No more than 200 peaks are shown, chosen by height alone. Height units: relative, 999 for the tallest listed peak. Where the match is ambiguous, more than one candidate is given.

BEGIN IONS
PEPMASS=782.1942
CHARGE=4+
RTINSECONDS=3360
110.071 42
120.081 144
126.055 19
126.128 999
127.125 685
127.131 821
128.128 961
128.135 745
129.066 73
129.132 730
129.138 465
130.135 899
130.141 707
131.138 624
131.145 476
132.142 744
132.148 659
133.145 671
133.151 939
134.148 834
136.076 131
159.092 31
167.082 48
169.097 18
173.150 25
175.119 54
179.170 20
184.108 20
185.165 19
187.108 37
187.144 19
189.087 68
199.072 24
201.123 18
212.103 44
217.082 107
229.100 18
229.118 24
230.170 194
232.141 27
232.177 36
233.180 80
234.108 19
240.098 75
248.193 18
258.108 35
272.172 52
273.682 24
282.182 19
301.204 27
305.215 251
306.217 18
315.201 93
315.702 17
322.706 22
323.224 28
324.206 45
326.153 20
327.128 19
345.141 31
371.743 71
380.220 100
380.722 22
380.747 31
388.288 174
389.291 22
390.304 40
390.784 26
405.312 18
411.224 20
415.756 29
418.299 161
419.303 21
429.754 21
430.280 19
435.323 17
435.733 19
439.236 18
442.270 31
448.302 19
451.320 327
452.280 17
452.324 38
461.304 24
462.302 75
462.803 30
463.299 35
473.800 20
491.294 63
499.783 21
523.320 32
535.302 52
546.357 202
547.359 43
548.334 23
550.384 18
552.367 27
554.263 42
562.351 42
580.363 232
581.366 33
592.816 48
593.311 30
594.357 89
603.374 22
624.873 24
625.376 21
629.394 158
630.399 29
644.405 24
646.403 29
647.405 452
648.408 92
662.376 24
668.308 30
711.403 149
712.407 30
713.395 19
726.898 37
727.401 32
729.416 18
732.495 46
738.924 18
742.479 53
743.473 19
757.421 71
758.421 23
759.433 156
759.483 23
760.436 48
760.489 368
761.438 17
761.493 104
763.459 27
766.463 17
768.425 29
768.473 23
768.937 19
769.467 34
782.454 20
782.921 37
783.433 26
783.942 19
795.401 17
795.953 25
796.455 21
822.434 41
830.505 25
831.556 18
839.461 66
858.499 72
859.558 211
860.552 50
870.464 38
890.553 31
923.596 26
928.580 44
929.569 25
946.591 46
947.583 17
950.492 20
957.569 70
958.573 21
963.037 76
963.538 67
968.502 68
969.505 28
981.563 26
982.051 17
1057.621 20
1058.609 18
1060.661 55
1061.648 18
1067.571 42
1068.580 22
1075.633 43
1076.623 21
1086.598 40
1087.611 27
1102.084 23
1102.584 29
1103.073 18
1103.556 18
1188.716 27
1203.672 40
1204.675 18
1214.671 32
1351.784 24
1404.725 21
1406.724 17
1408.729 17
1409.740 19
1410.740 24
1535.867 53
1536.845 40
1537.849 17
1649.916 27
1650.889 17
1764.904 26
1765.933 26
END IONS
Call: (tmtpro)-WK(tmtpro)PPMIDNPSYQGIWK(tmtpro)PR (prob. 99%)
PTMs: a TMTpro tag on the N-terminus, a TMTpro tag on K2 and a TMTpro tag on K16; Formula: C128[13C]21H228N30[15N]6O34S; Matched intensity: 64%; Bonds covered: 11 of 17; Taxon: Homo sapiens
Explained peaks: 175.119 y1 +R, 272.172 y2 +P, 890.553 y4 +WK(tmtpro), 1060.661 y6 +GI, 1188.716 y7 +Q, 1351.784 y8 +Y, 1535.867 y10 +PS, 1649.916 y11 +N, 1102.084 y16^2, 491.294 b1 +(tmtpro)-W, 923.596 b2 +K(tmtpro), 462.302 b2^2, 624.873 b5^2 +PPM, 738.924 b7^2 +ID, 795.953 b8^2 +N, 711.403 y9-NH3^2, 759.433 y10-H2O^2, 463.299 a1, 136.076 imm. Y, 159.092 imm. W, 305.215 whole tag, 126.128 tag reporter, 127.125 tag reporter, 127.131 tag reporter, 128.128 tag reporter, 128.135 tag reporter, 129.132 tag reporter, 129.138 tag reporter, 130.135 tag reporter, 130.141 tag reporter, 131.138 tag reporter, 131.145 tag reporter, 132.142 tag reporter, 132.148 tag reporter, 133.145 tag reporter, 133.151 tag reporter, 134.148 tag reporter, 306.217 whole tag+i, 462.803 b2^2+i, 625.376 b5^2+i, 796.455 b8^2+i, 1102.584 y16^2+i

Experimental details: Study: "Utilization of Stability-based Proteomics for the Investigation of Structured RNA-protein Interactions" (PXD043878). The sample is from Homo sapiens. Sample details: strain: LNCaP; material: nuclear lysate. Enzyme used for proteolysis: trypsin. Spectra from Orbitrap Exploris 480, fragmentation method HCD.